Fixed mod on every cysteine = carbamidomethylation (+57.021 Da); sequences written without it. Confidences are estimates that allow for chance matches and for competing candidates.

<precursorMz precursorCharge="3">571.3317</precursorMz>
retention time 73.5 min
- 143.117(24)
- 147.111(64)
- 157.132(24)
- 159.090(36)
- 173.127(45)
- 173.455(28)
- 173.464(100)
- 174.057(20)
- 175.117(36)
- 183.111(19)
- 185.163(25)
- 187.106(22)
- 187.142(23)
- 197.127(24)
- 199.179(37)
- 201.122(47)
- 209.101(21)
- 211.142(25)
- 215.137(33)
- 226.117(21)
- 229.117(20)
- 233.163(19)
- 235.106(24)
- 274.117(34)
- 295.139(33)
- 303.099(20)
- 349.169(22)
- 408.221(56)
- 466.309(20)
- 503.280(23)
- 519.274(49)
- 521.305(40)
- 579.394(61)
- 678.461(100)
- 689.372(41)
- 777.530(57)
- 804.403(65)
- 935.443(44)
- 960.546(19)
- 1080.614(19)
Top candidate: RPVILVVMDGIGLSDK
Certainty: very strong
Modifications: none
Chemical formula: C76H134N20O22S
Precursor error: +1.8 ppm
Matched intensity: 38%
Cleavages seen: 10 of 15
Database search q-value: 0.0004
Observed mass: 1710.973 Da
Labelled peaks:
- 143.117(24) "unknown"
- 147.111(64) "y1"
- 157.132(24) "unknown"
- 159.090(36) "unknown"
- 173.127(45) "unknown"
- 173.455(28) "unknown"
- 173.464(100) "unknown"
- 174.057(20) "unknown"
- 175.117(36) "unknown"
- 183.111(19) "unknown"
- 185.163(25) "unknown"
- 187.106(22) "unknown"
- 187.142(23) "unknown"
- 197.127(24) "unknown"
- 199.179(37) "unknown"
- 201.122(47) "unknown"
- 209.101(21) "unknown"
- 211.142(25) "unknown"
- 215.137(33) "unknown"
- 226.117(21) "unknown"
- 229.117(20) "unknown"
- 233.163(19) "unknown"
- 235.106(24) "unknown"
- 274.117(34) "unknown"
- 295.139(33) "unknown"
- 303.099(20) "unknown"
- 349.169(22) "y3"
- 408.221(56) "unknown"
- 466.309(20) "b4"
- 503.280(23) "unknown"
- 519.274(49) "y5"
- 521.305(40) "unknown"
- 579.394(61) "b5"
- 678.461(100) "b6"
- 689.372(41) "y7"
- 777.530(57) "b7"
- 804.403(65) "y8"
- 935.443(44) "y9"
- 960.546(19) "unknown"
- 1080.614(19) "b10"

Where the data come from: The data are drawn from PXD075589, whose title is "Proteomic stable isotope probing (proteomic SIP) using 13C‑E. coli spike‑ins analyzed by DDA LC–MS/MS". Fecal and culture pellets lysed in SDS/DTT with sonication, TCA/acetone precipitation, urea resolubilisation, iodoacetamide alkylation, FASP trypsin digestion, desalting; spike-in mixes analysed by nanoLC-MS/MS (XSelect CSH C18) on Orbitrap Fusion in DDA mode. Sample conditions: organism: mouse gut microbiome with Escherichia coli spike-in; material: feces peptides spiked with E. coli peptides; treatment: 13C-labeled E. coli peptide spike-in; dose: 50 atom% 13C. Digested with trypsin. The peptide ions were fragmented by HCD; the mass spectrometer was Orbitrap Fusion.